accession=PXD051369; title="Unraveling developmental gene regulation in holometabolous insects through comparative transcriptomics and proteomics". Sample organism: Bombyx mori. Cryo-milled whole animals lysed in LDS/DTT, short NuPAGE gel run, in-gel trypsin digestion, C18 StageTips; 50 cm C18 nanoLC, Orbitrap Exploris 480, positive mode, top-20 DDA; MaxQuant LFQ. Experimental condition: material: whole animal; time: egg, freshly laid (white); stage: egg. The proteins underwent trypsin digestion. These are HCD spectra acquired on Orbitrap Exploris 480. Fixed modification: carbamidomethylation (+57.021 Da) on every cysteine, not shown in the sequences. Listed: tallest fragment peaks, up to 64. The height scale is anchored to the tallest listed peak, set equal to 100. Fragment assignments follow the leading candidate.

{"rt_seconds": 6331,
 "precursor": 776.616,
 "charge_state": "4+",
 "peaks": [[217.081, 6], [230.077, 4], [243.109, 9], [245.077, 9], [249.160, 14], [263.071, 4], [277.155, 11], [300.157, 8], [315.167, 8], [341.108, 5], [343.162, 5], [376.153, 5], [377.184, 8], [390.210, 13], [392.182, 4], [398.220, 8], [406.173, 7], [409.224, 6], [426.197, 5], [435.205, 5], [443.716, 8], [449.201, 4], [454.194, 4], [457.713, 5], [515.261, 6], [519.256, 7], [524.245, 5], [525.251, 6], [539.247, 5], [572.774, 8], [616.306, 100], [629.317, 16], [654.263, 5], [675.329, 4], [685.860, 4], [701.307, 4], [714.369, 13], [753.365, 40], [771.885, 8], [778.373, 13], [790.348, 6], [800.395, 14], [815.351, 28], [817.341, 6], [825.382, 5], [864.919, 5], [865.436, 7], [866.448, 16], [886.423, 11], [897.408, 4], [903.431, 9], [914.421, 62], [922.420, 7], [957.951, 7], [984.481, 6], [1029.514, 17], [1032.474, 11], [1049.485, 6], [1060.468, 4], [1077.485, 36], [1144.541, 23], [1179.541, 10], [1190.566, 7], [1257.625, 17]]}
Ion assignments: 390.21 y(4), 519.26 y(5), 616.31 y(6), 753.37 y(7), 377.18 y(7) 2+, 866.45 y(8), 1029.51 y(9), 515.26 y(9) 2+, 1144.54 y(10), 572.77 y(10) 2+, 1257.63 y(11), 629.32 y(11) 2+, 685.86 y(12) 2+, 714.37 y(13) 2+, 398.22 b(3), 701.31 b(6), 815.35 b(7), 914.42 b(8), 457.71 b(8) 2+, 1077.49 b(9), 539.25 b(9) 2+, 1190.57 b(10), 449.20 b(8)-NH3 2+, 1060.47 b(9)-NH3, 886.42 a(8), 1049.49 a(9), 217.08 internal DE-CO, 230.08 internal DN, 245.08 internal DE, 249.16 internal YL-CO, 277.16 internal YL, 300.16 internal LAD, 392.18 internal IDY
Likeliest peptide: FLHGMDNVYLADEGNGIIDYLHPEGTGR - good
Elemental formula: C137H203N37O44S
Monoisotopic mass: 3102.4505 Da
Cleavages seen: 16 of 27
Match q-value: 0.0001